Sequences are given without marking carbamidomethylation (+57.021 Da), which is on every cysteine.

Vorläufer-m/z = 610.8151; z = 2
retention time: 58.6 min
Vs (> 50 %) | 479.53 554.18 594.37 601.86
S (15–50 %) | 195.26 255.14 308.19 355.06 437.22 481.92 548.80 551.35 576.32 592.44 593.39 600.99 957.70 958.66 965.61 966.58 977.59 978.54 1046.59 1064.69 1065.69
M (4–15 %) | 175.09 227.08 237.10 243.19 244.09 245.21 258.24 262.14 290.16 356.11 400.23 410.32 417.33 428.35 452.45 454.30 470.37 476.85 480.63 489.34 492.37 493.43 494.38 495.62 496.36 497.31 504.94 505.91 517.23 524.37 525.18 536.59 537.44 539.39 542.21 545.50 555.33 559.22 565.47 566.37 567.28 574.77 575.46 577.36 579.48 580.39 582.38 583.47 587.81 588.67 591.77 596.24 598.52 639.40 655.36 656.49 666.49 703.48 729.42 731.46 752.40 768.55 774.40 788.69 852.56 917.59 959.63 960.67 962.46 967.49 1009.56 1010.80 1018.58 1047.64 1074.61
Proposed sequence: SRPQLFGMER
How sure: 0.99
Formula: C52H85N17O15S
Mass error: +2.0 ppm
Explained intensity: 19%
Cleavages seen: 6 of 9
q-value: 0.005
Precursor neutral mass: 1219.616 Da
Residues whose order the peaks leave open: S1-R2, P3-Q4, G7-M8
Peak labels:
| m/z | ion |
|---|---|
| 175.09 | y1 |
| 227.08 | b2-NH3 |
| 244.09 | b2 |
| 489.34 | y8^2 |
| 492.37 | y4 |
| 582.38 | b5 |
| 583.47 | b5 M+1 |
| 601.86 | precursor-H2O^2 |
| 639.40 | y5 |
| 729.42 | b6 |
| 752.40 | y6 |
| 768.55 | b7-H2O |
| 917.59 | b8 |
| 977.59 | y8 |
| 978.54 | y8 M+1 |
| 1046.59 | b9 |
| 1047.64 | b9 M+1 |

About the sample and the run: Taxon: Myxococcus xanthus DK 1622. Peptides were produced with trypsin as the protease. Instrument: LTQ Orbitrap Velos (fragmentation by CID). Fragments were measured at unit resolution, so match them within 0.5 m/z.